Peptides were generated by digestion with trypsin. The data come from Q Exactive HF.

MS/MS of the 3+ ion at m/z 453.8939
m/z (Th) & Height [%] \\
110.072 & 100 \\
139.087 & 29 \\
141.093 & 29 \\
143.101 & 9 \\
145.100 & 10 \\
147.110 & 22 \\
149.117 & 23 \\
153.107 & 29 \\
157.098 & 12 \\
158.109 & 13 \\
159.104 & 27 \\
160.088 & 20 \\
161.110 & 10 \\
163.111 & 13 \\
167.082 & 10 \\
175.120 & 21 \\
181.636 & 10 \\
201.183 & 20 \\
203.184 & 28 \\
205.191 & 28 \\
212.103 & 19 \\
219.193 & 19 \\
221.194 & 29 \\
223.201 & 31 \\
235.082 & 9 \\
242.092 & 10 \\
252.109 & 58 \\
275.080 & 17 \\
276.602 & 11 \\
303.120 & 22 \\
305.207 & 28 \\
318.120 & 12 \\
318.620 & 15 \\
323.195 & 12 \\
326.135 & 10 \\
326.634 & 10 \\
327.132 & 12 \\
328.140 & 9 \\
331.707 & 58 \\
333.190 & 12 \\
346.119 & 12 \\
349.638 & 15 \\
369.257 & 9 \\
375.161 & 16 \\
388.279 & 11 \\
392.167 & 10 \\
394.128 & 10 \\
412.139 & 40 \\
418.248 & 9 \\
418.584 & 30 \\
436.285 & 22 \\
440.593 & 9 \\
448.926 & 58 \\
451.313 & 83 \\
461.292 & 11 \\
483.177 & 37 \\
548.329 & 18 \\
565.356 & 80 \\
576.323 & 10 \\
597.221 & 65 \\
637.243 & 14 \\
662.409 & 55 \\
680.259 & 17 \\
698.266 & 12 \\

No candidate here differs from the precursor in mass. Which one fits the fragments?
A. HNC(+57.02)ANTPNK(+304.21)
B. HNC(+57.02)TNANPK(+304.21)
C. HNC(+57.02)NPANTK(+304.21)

(A)

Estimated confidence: secure, 99%
Interpreted peaks: 110.072 imm. H, 212.103 internal-PN, 235.082 b_2-NH3, 242.092 b_4^2+, 252.109 b_2, 275.080 internal-NC(+57.02), 323.195 y_3-NH3^2+, 331.707 y_3^2+, 346.119 internal-NC(+57.02)A, 349.638 b_6^2+, 394.128 b_3-H2O, 412.139 b_3, 451.313 y_1, 483.177 b_4, 548.329 y_2-NH3, 565.356 y_2, 597.221 b_5, 662.409 y_3, 680.259 b_6-H2O, 698.266 b_6